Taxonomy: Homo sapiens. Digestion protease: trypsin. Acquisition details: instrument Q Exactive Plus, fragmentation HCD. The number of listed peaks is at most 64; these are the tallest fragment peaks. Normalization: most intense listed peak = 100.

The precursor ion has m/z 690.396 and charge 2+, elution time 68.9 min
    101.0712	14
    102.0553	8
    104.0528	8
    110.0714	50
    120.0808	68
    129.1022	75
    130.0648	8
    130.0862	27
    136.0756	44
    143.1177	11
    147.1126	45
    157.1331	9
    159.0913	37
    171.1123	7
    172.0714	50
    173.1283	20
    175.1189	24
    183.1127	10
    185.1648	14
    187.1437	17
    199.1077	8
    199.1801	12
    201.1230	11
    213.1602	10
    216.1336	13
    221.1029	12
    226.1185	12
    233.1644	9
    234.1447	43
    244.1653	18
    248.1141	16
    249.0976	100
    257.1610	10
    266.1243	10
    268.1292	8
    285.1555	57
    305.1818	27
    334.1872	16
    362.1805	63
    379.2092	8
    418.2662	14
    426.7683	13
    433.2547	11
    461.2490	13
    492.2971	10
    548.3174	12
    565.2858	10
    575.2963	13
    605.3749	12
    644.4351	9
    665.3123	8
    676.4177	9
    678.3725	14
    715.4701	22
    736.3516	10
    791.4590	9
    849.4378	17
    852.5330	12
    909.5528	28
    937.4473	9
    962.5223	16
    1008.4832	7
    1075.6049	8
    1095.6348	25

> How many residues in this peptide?
Its length is 13 residues.

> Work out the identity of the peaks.
147.1126 y1, 234.1447 y2, 305.1818 y3, 418.2662 y4, 644.4351 y6, 715.4701 y7, 852.5330 y8, 426.7683 y8 2+, 909.5528 y9, 1095.6348 y10, 548.3174 y10 2+, 172.0714 b2, 285.1555 b3, 665.3123 b6, 736.3516 b7, 849.4378 b8, 962.5223 b9, 1075.6049 b10, 129.1022 y1-H2O, 130.0862 y1-NH3, 216.1336 y2-H2O, 268.1292 b3-NH3, 257.1610 a3, 143.1177 GL-CO internal, 171.1123 GL internal, 266.1243 GHA internal, 379.2092 GHAL internal, 110.0714 imm H, 159.0913 imm W

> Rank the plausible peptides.
1. NGLWGHALLLASK - 99%

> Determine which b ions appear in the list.
b2, b3, b6, b7, b8, b9 and b10.